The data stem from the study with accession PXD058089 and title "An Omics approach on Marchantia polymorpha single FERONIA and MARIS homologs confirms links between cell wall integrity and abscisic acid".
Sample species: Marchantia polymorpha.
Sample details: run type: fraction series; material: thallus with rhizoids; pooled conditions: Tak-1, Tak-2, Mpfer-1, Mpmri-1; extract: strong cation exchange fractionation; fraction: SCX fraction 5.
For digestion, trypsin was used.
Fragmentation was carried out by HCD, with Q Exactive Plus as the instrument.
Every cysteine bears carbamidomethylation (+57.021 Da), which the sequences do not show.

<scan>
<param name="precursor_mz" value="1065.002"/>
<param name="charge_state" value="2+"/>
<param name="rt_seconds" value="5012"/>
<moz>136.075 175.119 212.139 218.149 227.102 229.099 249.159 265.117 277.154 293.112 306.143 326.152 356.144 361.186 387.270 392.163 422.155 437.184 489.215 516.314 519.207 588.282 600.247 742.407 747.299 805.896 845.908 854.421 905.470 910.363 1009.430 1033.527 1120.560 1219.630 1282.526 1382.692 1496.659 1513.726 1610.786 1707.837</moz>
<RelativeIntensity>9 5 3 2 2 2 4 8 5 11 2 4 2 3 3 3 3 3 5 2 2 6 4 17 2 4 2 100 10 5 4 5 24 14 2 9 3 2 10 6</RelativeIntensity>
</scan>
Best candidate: YEEPPMYVSQYPEELVR
Probability: 0.99
Runners-up: n/a
Modifications: none
Theoretical neutral mass: 2127.9823 Da
Explained intensity: 90%
Backbone bonds with an ion: 13 of 16
Observed mass: 2127.989 Da
Stretches of unproven order: Y1-E2, P12-E13, L15-V16
Peak labels: y14^2 854.421, y9 1120.560, y6 742.407, y10 1219.630, b2 293.112, y13 1610.786, y7 905.470, Imm-Y 136.075, y11 1382.692, a2 265.117, y14 1707.837, internal PPMYV 588.282, b7 910.363, y1 175.119, internal PPMY 489.215, y8 1033.527, y13^2 805.896, internal PPM 326.152, b8 1009.430, b3 422.155, internal PMY 392.163, y3 387.270, y12 1513.726, internal EP 227.102, y4 516.314, y14-NH3^2 845.908, internal PM 229.099, b6 747.299, b4 519.207, internal EEP 356.144